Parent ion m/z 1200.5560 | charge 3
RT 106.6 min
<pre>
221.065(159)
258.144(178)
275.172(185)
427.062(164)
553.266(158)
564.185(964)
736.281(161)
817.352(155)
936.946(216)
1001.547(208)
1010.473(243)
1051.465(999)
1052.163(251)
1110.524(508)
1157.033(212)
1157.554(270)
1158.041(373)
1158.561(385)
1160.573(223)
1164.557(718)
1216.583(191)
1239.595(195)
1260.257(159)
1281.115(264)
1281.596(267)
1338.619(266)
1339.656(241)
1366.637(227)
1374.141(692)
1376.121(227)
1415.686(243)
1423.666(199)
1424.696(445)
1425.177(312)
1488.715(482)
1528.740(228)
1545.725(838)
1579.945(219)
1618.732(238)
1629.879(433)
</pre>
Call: GTTSYNEVADELVAEFSAADNHILPNESAYDQK isolated at M+1, 85%; else other, 15%
Mods: none
Molecular formula: C155H232N40O59
Backbone bonds with an ion: 13 of 32
Taxon: Homo sapiens
Neutral mass: 3598.646 Da (M+1 peak)
Peak identities: 258.144: y2-NH3; 275.172: y2; 553.266: y4; 736.281: b7-NH3; 936.946: y17²⁺; 1010.473: y18²⁺; 1051.465: y9; 1110.524: y20²⁺; 1164.557: y10; 1216.583: y22²⁺; 1281.115: y23²⁺; 1338.619: y24²⁺; 1374.141: y25²⁺; 1423.666: y26²⁺; 1528.740: y13

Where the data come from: Taxon: Homo sapiens. Conditions of this sample: strain: NB4; material: cells; medium: RPMI-1640; method: label-free nanoLC-MS/MS, Q Exactive, Top10 HCD. The protease used was trypsin. Fragmentation by HCD.